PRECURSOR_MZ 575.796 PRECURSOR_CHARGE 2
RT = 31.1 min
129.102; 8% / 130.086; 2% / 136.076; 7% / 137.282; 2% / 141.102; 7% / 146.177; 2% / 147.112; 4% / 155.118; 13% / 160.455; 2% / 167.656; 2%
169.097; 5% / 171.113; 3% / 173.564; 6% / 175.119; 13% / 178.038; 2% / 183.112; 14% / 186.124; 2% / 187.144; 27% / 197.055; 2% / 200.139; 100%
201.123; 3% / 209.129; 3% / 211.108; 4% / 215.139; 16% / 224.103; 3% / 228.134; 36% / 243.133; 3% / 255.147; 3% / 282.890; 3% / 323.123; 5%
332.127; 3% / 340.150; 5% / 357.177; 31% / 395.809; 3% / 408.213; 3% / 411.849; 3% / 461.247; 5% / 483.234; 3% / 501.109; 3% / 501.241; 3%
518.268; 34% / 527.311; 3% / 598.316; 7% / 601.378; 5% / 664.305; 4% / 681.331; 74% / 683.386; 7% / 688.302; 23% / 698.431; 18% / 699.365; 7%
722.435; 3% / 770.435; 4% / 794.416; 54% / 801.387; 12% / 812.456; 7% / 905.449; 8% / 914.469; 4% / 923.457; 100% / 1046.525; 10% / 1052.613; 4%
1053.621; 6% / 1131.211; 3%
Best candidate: NIEIYGANTR
Assignment confidence: 0.99
PTMs: none
Monoisotopic mass: 1149.5778 Da
Cleavages seen: 6 of 9
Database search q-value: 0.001
Residues whose order the peaks leave open: N1-I2, A7-T9
Ions assigned:
mz,ion
136.076,immonium Y
175.119,y1
200.139,a2
211.108,b2-NH3
215.139,internal-IE-CO
228.134,b2
243.133,internal-IE
340.150,b3-NH3
357.177,b3
461.247,y4
501.241,y5-NH3
518.268,y5
664.305,y6-NH3
681.331,y6
794.416,y7
905.449,y8-H2O
923.457,y8

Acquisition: Protease for the digest: trypsin. Analysis was carried out on Orbitrap Fusion.